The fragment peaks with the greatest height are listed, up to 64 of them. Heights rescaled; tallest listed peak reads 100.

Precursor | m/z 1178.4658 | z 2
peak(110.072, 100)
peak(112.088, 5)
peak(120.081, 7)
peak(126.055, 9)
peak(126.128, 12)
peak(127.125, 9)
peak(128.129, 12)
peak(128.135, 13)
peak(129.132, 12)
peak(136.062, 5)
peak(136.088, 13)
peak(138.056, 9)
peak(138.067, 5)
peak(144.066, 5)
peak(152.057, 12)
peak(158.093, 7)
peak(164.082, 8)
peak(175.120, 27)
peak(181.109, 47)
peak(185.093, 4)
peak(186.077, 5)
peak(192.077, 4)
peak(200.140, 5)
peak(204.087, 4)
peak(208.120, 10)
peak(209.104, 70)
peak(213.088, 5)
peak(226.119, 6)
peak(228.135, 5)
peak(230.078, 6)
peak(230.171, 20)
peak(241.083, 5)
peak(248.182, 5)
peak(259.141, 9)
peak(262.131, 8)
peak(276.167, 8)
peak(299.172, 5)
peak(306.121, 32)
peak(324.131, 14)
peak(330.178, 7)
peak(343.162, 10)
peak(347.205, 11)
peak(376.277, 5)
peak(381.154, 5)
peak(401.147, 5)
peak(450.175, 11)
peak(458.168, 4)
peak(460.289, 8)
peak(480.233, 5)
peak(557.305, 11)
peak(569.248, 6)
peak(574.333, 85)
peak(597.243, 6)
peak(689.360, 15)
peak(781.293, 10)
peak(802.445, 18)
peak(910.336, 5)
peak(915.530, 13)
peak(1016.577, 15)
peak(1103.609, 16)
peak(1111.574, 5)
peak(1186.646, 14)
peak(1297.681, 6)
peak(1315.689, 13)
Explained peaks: 175.120 [y1 +R] | 276.167 [y2 +T] | 347.205 [y3 +A] | 460.289 [y4 +L] | 574.333 [y5 +N] | 689.360 [y6 +D] | 802.445 [y7 +L] | 915.530 [y8 +I] | 1016.577 [y9 +T] | 1103.609 [y10 +S] | 209.104 [b2 +HA] | 324.131 [b3 +D] | 381.154 [b4 +G] | 158.093 [y1-NH3] | 259.141 [y2-NH3] | 330.178 [y3-NH3] | 557.305 [y5-NH3] | 1186.646 [y11-CH4SO] | 1315.689 [y12-CH4SO] | 306.121 [b3-H2O] | 450.175 [b5-H3PO4] | 597.243 [b6-H3PO4] | 181.109 [a2] | 200.140 [internal NL-CO] | 228.135 [internal NL] | 230.078 [internal DN] | 299.172 [internal NLA] | 343.162 [internal LDN] | 110.072 [imm H] | 112.088 [imm R-NH3] | 120.081 [imm F]
Hits:
1. HADGS(+79.97)FS(+79.97)DEM(+15.99)STILDNLATR | good, 95%
PTMs: phosphorylation on S5, phosphorylation on S7 and oxidation on M10
Elemental formula: C90H144N26O42P2S
Mass error: +1.8 ppm
Cleavages seen: 13 of 19
Source protein: Pro-glucagon (Gcg, P55095)
Residues: 146-165
Organism: Mus musculus
Residues the ladder does not order: H1-A2, S5-M10

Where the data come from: This sample is of Mus musculus origin. Sample conditions: strain: C57BL/6J; material: pancreatic islets.